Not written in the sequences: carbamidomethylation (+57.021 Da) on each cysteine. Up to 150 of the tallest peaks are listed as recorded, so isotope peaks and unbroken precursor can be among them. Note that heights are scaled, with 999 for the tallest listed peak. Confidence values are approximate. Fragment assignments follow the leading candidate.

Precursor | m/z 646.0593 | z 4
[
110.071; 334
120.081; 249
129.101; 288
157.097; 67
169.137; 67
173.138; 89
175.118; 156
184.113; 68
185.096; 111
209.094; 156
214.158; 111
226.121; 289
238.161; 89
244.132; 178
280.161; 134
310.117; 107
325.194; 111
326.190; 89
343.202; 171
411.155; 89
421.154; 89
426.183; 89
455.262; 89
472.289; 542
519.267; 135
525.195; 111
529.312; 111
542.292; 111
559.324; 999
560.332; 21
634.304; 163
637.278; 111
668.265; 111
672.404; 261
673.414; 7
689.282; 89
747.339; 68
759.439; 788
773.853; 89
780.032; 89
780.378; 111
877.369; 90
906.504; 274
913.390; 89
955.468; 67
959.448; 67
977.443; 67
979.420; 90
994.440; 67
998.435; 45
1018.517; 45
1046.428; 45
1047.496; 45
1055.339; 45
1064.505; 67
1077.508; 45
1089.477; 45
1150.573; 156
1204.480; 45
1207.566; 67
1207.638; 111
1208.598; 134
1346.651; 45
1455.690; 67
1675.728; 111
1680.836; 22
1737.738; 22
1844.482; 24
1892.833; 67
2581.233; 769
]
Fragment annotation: H immonium = 110.071, F immonium = 120.081, y1 = 175.118, b2-H2O = 226.121, b2 = 244.132, y5²⁺ = 280.161, internal-HGD = 310.117, b3 = 343.202, y4-NH3 = 455.262, y4 = 472.289, internal-PVQHG = 519.267, y5-NH3 = 542.292, y5 = 559.324, y5 isotope = 560.332, b17³⁺ = 637.278, y6 = 672.404, y6 isotope = 673.414, b6 = 689.282, y7 = 759.439, b14²⁺ = 773.853, y21³⁺ = 780.032, y8 = 906.504, b8 = 913.390, y9-NH3 = 1018.517, y10 = 1150.573, y13-NH3 = 1455.690, b15 = 1675.728
Plausible peptides: {"DKVEGCSHPVQHGDEFSISPTVR": 0.99}
Elemental formula: C109H169N33O38S
Mass error: +2.1 ppm
Intensity explained: 57%
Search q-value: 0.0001
Order not fixed by the main ion series: D1-K2, E4-C6, S7-H8, P9-G13, P20-V22

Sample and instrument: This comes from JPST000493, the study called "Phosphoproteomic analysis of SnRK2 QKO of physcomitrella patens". Sample details: organism: Physcomitrella patens. Proteolysis: trypsin. Data acquired on TripleTOF 5600.